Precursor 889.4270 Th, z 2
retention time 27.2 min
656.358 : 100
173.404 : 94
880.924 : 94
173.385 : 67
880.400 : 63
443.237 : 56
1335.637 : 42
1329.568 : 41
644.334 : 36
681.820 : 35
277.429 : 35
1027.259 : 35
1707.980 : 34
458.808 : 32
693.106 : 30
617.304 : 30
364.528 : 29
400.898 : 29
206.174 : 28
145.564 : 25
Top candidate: SGLSAQ[Deamidated]VEFSDGRPGGGR
P(correct): 90%
Modified residues: deamidation on Q6; Intensity explained: 42%; Backbone bonds with an ion: 5 of 17; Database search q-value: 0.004; Source protein: Uncharacterized protein (FEAC_07620, A0A0D8FVL6); Taxon: Ferrimicrobium acidiphilum; Measured neutral mass: 1776.839 Da; Order taken from the database: S1-A5, E8-D11, G12-R13, P14-R18
Assignments: 443.237 y_5+, 617.304 y_12++, 644.334 b_7+, 656.358 y_7+, 681.820 y_13++, 880.924 prec-NH3++, 1335.637 b_13+

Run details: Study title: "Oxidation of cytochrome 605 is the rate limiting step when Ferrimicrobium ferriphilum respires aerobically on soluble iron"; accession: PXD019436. The biological source of the sample is Ferrimicrobium acidiphilum DSM 19497. Recorded for this sample: run type: fraction series; strain: DSM 19497; material: cells; fraction: basic reverse phase fraction 05. Protease: trypsin. Acquisition: HCD on Orbitrap Fusion.